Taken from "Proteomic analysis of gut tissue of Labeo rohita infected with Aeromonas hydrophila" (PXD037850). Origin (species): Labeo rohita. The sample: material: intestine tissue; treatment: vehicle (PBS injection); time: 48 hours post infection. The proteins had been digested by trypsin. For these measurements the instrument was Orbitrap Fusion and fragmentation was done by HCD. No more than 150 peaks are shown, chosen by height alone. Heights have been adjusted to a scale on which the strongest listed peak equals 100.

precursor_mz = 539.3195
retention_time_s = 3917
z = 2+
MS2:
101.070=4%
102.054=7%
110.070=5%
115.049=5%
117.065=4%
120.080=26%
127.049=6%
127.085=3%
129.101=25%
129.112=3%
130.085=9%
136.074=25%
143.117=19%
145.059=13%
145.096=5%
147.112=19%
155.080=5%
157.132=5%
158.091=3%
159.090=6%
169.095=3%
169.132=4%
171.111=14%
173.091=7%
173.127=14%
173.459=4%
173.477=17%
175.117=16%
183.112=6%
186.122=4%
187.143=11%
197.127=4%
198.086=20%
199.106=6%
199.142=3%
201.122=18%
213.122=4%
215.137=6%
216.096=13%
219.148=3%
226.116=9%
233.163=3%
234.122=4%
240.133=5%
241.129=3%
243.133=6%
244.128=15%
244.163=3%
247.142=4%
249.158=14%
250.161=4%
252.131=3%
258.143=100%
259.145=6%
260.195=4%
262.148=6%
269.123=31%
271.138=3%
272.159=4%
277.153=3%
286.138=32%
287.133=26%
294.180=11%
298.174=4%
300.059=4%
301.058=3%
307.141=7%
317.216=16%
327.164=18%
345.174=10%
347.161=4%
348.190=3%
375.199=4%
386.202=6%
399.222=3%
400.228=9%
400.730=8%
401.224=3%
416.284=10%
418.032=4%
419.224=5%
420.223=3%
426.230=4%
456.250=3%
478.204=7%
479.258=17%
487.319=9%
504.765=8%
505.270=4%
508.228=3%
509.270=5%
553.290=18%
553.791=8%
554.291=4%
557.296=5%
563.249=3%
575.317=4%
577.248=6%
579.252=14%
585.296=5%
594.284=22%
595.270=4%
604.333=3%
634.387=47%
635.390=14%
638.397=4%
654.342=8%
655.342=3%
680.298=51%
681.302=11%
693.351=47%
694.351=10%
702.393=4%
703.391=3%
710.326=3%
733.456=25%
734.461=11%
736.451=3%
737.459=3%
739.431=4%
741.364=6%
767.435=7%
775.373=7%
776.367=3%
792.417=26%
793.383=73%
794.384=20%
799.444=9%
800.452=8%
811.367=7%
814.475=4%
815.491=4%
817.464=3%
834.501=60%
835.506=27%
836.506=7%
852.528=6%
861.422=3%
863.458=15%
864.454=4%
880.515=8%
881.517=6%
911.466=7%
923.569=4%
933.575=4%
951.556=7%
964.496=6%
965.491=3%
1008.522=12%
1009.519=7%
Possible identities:
1. SGVTVFAVGIK (confidence 0.99)
Molecular formula: C50H84N12O14; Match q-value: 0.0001
Identified fragments: 147.11 = y1 +K, 260.20 = y2 +I, 317.22 = y3 +G, 416.28 = y4 +V, 487.32 = y5 +A, 244.16 = y5²⁺, 634.39 = y6 +F, 733.46 = y7 +V, 834.50 = y8 +T, 933.58 = y9 +V, 145.06 = b2 +SG, 244.13 = b3 +V, 345.17 = b4 +T, 129.10 = y1-H2O, 130.09 = y1-NH3, 127.05 = b2-H2O, 226.12 = b3-H2O, 327.16 = b4-H2O, 426.23 = b5-H2O, 117.07 = a2, 240.13 = internal-GVT-H2O, 258.14 = internal-GVT, 348.19 = internal-TVF, 375.20 = internal-FAVG, 419.22 = internal-TVFA, 120.08 = imm(F), 259.15 = internal-GVT M+1, 635.39 = y6 M+1, 734.46 = y7 M+1, 835.51 = y8 M+1, 836.51 = y8 M+2